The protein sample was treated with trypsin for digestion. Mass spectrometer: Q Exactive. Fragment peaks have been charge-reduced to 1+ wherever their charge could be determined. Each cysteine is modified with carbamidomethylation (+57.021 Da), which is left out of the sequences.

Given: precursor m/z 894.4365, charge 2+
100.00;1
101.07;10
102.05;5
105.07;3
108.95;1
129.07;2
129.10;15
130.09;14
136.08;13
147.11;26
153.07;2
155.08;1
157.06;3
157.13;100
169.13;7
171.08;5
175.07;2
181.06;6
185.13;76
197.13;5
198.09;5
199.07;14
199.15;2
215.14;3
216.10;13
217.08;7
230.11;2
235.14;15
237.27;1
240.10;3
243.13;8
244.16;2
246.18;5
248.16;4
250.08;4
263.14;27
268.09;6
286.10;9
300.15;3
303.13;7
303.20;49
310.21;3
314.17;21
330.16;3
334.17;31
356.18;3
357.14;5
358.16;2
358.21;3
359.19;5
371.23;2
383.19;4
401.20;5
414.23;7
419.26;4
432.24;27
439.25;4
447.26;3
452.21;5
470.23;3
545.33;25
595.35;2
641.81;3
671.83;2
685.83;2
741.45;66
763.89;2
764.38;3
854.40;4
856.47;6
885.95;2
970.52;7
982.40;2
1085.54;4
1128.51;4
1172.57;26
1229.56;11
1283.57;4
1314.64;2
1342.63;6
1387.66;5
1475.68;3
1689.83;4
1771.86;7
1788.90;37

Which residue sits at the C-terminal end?
Lysine, symbol K.

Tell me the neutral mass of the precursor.
Take the m/z, subtract 1.00728, multiply what remains by 2, and you get 1786.858 Da.

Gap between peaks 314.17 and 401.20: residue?
The distance between the peaks is 87.03, which fits the residue mass of serine (S), 87.03.

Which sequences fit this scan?
1) AIESSQSDNDPVLEGVK (0.99)

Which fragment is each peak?
ion	m/z
y1	147.11
y2	246.18
y3	303.20
y4	432.24
y5	545.33
y7	741.45
y8	856.47
y9	970.52
y10	1085.54
y11	1172.57
y13	1387.66
b2	185.13
b3	314.17
b4	401.20
y1-H2O	129.10
y1-NH3	130.09
y4-H2O	414.23
y12-H2O²⁺	641.81
b4-H2O	383.19
b5-H2O	470.23
a2	157.13
internal SS-H2O	157.06
internal PV-CO	169.13
internal SS	175.07
internal PV	197.13
internal SQ-H2O	198.09
internal ES-H2O	199.07
internal IE-CO	215.14
internal SQ	216.10
internal ES	217.08
internal IE	243.13
internal LEG	300.15
internal SSQ	303.13
internal PVL	310.21
internal IES	330.16
internal PVLE	439.25
internal PVLEGV	595.35
imm Q	101.07
imm E	102.05

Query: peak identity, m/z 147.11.
mz=147.11; ion=y1; description=the last residue (K), charge 1+

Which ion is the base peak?
It is a2 at m/z 157.13: the first 2 residues (AI), charge 1+, minus CO.

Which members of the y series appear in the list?
y1, y2, y3, y4, y5, y7, y8, y9, y10, y11 and y13.

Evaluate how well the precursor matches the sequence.
Computed m/z 894.4365, giving 0.0 ppm error.